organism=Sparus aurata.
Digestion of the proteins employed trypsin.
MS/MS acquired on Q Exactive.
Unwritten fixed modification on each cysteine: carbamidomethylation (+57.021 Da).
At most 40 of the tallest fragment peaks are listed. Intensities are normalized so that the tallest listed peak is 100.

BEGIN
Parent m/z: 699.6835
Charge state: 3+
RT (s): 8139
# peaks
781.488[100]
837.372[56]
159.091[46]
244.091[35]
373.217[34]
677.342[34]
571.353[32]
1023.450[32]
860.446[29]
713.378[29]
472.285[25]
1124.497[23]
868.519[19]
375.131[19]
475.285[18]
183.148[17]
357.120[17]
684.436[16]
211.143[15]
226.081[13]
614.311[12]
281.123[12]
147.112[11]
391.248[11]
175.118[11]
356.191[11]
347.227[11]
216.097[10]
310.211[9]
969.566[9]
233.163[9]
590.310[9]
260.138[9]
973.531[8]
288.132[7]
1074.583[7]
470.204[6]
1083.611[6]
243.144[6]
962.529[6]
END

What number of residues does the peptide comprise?
A total of 18 residues.

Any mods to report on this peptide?
No, nothing to report.

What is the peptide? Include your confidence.
NKEELVFLTWCSDGASIK
P(correct): 0.99
Runners-up: none

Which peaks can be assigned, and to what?
y1 = 147.112, y3 = 347.227, y5 = 475.285, y6 = 590.310, y7 = 677.342, y8 = 837.372, y9 = 1023.450, y10 = 1124.497, b2 = 243.144, b5 = 614.311, b6 = 713.378, b7 = 860.446, b8 = 973.531, b9 = 1074.583, internal-GAS = 216.097, internal-DGA = 244.091, internal-TW-CO = 260.138, internal-TW = 288.132, imm W = 159.091

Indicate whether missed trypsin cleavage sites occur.
1 in total, after K2.

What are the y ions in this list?
y1, y3, y5, y6, y7, y8, y9 and y10.